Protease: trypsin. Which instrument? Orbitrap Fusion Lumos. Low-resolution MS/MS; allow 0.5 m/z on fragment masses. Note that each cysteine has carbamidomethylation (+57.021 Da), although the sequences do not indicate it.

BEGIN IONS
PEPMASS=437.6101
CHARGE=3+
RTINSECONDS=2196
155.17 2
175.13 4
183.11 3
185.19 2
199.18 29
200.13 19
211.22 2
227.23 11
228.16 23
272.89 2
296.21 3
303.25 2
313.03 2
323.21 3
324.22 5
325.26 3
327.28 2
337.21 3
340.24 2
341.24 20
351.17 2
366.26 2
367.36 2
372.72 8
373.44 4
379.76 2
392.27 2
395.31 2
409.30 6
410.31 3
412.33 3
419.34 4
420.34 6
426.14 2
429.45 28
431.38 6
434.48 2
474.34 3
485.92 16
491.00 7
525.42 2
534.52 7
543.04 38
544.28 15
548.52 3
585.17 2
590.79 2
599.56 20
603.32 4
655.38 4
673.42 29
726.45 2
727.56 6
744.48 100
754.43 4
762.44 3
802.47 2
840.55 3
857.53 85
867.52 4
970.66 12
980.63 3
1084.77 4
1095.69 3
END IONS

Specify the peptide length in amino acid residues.
11 residues.

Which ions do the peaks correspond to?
{"y1": 175.13, "y2": 303.25, "y3": 431.38, "y5": 673.42, "y5^2": 337.21, "y6": 744.48, "y6^2": 372.72, "y7": 857.53, "y7^2": 429.45, "y8": 970.66, "y8^2": 485.92, "y9": 1084.77, "y9^2": 543.04, "y10^2": 599.56, "b2": 227.23, "b3": 341.24, "y5-H2O": 655.38, "y6-H2O": 726.45, "y7-NH3": 840.55, "b3-H2O": 323.21, "a2": 199.18}

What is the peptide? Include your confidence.
IINLLAELQKR
Certainty: 0.99

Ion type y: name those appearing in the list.
y1, y2, y3, y5, y6, y7, y8, y9 and y10.

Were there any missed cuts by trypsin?
1 missed: after K10.